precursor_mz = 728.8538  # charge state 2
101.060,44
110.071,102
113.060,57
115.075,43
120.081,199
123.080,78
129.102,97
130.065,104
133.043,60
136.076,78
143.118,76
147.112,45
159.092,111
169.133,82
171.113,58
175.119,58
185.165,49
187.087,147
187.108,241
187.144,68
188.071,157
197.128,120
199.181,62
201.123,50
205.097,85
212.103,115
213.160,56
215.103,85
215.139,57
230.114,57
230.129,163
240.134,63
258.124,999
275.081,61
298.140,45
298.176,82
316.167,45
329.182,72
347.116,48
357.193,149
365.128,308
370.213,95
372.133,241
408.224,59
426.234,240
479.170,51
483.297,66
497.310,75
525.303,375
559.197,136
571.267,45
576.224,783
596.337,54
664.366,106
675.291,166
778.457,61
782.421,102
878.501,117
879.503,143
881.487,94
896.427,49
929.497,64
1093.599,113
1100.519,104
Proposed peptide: AWVPVTQVPNC(+57.02)W (0.99)
Mods: carbamidomethylation on C11; Formula: C68H97N17O17S; Precursor error: -2.6 ppm; Matched intensity: 62%; Bonds covered: 7 of 11; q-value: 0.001; Residues the ladder does not order: A1-W2, P4-Q7
Marked peaks: y1+ (205.097), y2+ (365.128), y3+ (479.170), y4+ (576.224), y5+ (675.291), y9+ (1100.519), b2+ (258.124), b3+ (357.193), b7+ (782.421), b8+ (881.487), y1-H2O+ (187.087), y2-H2O+ (347.116), y4-NH3+ (559.197), a2+ (230.129), internal VP-CO (169.133), internal VP (197.128), internal VT (201.123), internal PN (212.103), internal TQ (230.114), internal NC(+57.02) (275.081), internal PVT (298.176), internal VTQ (329.182), internal PNC(+57.02) (372.133), internal PVTQ (426.234), internal PVTQV (525.303), C(cam) immonium (133.043), W immonium (159.092)

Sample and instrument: Digestion was done with trypsin. Which instrument and fragmentation? Orbitrap Exploris 480 and HCD.